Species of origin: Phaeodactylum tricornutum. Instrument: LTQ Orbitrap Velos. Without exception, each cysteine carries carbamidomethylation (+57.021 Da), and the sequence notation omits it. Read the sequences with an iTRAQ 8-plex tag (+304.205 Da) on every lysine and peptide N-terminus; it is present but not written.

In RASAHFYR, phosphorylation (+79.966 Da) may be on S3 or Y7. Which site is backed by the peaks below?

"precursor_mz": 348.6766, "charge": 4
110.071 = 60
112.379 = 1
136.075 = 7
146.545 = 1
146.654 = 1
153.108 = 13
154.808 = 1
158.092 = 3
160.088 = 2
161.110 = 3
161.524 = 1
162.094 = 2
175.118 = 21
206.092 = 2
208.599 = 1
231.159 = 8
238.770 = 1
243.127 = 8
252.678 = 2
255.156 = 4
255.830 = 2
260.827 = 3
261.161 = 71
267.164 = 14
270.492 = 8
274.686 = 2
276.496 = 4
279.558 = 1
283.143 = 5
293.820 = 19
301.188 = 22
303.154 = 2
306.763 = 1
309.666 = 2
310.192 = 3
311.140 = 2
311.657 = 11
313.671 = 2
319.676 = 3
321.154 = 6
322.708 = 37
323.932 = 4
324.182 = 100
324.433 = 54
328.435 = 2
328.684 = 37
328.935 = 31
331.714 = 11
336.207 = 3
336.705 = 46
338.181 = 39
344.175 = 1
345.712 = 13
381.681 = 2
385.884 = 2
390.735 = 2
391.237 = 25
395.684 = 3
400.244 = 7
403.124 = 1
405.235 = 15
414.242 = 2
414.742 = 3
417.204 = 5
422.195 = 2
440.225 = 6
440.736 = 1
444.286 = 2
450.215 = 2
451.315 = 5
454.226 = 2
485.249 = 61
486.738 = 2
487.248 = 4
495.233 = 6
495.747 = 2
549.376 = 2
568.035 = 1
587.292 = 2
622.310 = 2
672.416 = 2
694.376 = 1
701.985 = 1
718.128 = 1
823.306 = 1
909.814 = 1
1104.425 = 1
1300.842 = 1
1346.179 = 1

The location is S3: RAS(+79.97)AHFYR. The observation of y4++ at 311.657, y2 at 338.181 and y3 at 485.249 is consistent with S3 and inconsistent with Y7.

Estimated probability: 0.99
Peaks accounted for:
- 175.118: y1
- 338.181: y2
- 485.249: y3
- 243.127: y3++
- 622.310: y4
- 311.657: y4++
- 231.159: b1++
- 454.226: b5++
- 303.154: b5+++
- 158.092: y1-NH3
- 321.154: y2-NH3
- 381.681: y6-H3PO4++
- 417.204: y7-H3PO4++
- 301.188: b3-H3PO4++
- 672.416: b4-H3PO4
- 336.705: b4-H3PO4++
- 405.235: b5-H3PO4++
- 324.182: precursor-H3PO4++++
- 344.175: precursor-H2O++++
- 283.143: internal FY-CO
- 311.140: internal FY
- 110.071: immonium H
- 136.075: immonium Y
- 324.433: precursor-H3PO4++++ M+1